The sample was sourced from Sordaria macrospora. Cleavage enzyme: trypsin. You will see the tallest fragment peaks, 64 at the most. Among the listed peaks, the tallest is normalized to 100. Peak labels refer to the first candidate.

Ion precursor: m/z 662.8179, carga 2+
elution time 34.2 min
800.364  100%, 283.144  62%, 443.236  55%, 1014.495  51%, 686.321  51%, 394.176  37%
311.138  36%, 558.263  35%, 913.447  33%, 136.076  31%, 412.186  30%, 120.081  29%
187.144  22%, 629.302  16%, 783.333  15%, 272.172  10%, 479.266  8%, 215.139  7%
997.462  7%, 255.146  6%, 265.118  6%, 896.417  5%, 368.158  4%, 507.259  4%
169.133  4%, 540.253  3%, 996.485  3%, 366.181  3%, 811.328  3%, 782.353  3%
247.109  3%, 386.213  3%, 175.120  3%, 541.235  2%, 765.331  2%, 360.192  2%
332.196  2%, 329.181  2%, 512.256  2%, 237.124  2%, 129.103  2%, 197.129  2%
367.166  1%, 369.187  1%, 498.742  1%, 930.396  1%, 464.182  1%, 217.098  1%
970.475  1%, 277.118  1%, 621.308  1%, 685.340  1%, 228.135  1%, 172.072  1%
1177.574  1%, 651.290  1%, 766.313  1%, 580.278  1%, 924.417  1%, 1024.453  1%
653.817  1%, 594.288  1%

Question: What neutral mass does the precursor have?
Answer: 1323.621 Da = 2 × (m/z − 1.00728).

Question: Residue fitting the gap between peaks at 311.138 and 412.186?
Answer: gap=101.048; residue=threonine (T); residue mass=101.048

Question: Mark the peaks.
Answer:
  175.120 y1
  272.172 y2
  386.213 y3
  443.236 y4
  558.263 y5
  629.302 y6
  686.321 y7
  800.364 y8
  913.447 y9
  1014.495 y10
  311.138 b2
  412.186 b3
  255.146 y2-NH3
  369.187 y3-NH3
  541.235 y5-NH3
  783.333 y8-NH3
  896.417 y9-NH3
  996.485 y10-H2O
  997.462 y10-NH3
  498.742 y10-H2O^2
  580.278 y11-H2O^2
  394.176 b3-H2O
  507.259 b4-H2O
  621.308 b5-H2O
  283.144 a2
  653.817 precursor-H2O^2
  172.072 internal-NG
  187.144 internal-TI-CO
  197.129 internal-TI-H2O
  215.139 internal-TI
  228.135 internal-IN
  237.124 internal-YT-CO
  247.109 internal-YT-H2O
  265.118 internal-YT
  329.181 internal-TIN
  120.081 F immonium
  136.076 Y immonium

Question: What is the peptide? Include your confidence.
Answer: FYTINGAN[Deamidated]GNPR, almost certain

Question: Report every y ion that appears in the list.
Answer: y1, y2, y3, y4, y5, y6, y7, y8, y9 and y10.

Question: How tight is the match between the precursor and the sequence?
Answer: The calculated m/z is 662.8177, so the error is +0.4 ppm.